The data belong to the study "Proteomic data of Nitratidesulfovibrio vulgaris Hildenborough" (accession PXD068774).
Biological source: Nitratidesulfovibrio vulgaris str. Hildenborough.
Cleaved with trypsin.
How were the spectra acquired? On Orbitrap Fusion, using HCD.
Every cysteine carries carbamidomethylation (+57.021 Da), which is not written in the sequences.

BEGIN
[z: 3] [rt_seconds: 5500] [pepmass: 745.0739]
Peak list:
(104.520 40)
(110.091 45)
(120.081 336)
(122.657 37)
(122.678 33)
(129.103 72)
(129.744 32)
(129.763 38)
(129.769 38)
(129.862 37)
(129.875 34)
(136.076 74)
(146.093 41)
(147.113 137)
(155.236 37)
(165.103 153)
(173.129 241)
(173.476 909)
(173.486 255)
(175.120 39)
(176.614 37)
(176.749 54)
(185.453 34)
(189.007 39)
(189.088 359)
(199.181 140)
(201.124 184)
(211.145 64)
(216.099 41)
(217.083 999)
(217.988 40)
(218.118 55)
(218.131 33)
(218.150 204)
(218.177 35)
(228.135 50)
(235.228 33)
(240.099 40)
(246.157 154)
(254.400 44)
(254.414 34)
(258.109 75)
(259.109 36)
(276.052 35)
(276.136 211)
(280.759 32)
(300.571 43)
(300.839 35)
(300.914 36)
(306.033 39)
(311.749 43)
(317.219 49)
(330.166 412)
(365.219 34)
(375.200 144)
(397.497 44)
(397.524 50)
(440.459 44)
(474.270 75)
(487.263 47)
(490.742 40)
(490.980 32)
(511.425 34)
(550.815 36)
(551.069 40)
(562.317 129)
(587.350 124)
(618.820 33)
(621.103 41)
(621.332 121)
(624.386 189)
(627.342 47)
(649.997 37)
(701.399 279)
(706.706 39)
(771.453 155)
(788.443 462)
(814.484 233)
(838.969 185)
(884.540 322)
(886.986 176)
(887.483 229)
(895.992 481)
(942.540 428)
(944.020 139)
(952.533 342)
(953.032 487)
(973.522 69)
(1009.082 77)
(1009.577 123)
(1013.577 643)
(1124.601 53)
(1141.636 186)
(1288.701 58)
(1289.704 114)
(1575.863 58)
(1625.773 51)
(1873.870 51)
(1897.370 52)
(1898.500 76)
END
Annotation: 217.083 [b2], 953.032 [y17²⁺ 13C], 895.992 [y16²⁺], 788.443 [y14²⁺], 330.166 [b3], 189.088 [a2], 952.533 [y17²⁺], 887.483 [y16-NH3²⁺], 218.150 [y2], 838.969 [y15²⁺], 201.124 [y2-NH3], 886.986 [y16-H2O²⁺], 944.020 [y17-NH3²⁺], 147.113 [y1], 1009.577 [y18²⁺ 13C], 1009.082 [y18²⁺], 136.076 [imm. Y], 129.103 [y1-H2O], 317.219 [y3]
Best candidate: SEILNTPIVVVRDDTYTVAK
Confidence in the match: 0.90
Formula: C99H165N25O33
Theoretical neutral mass: 2232.2002 Da
Precursor error: -0.1 ppm
Share of listed intensity explained: 39%
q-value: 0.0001
Species: Nitratidesulfovibrio vulgaris
Neutral mass: 2232.200 Da
Order not shown by the fragments: S1-E2, P7-T17
Further peaks fit a co-eluting peptide: SLFQAQLNLVEAR (2+), giving 175.120 [y1], 246.157 [y2], 375.200 [y3], 474.270 [y4], 587.350 [y5], 701.399 [y6], 814.484 [y7], 942.540 [y8], 1013.577 [y9], 1141.636 [y10], 1288.701 [y11]